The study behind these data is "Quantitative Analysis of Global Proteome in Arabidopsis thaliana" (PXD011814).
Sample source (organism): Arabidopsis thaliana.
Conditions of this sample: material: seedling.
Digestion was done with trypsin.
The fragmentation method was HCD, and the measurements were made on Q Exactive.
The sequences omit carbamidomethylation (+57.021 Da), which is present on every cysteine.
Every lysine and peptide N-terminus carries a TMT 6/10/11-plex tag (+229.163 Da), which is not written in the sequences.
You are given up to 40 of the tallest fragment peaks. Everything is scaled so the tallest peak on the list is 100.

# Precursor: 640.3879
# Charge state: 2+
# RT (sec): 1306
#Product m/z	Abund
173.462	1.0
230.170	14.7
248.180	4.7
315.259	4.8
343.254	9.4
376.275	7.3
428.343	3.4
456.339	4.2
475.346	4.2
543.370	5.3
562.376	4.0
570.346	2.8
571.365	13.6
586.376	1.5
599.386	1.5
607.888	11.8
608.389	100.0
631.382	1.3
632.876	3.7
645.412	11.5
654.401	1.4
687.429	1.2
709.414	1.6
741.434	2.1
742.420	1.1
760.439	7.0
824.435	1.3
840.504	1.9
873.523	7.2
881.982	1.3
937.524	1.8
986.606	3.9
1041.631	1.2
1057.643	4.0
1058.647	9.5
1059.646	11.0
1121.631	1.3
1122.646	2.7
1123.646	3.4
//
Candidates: {"LIDM(ox)SVK": "99%"}
Modified residues: oxidation on M4
Elemental formula: C51[13C]8H104N10[15N]2O16S
Precursor error: -0.8 ppm
Bonds covered: 6 of 6
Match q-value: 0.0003
Measured neutral mass: 1278.761 Da
Annotated peaks: p-CH4SO 2+ = 608.389, tag ion = 230.170, b3 = 571.365, y4-CH4SO = 645.412, b1 = 343.254, y1 = 376.275, y6-CH4SO = 873.523, y5-CH4SO = 760.439, a3 = 543.370, a1 = 315.259, y2 = 475.346, b2 = 456.339, y3 = 562.376, a2 = 428.343, b5-CH4SO = 741.434, b6-CH4SO = 840.504, y6 = 937.524, y4 = 709.414, b4-CH4SO = 654.401, y5 = 824.435, p-H2O 2+ = 631.382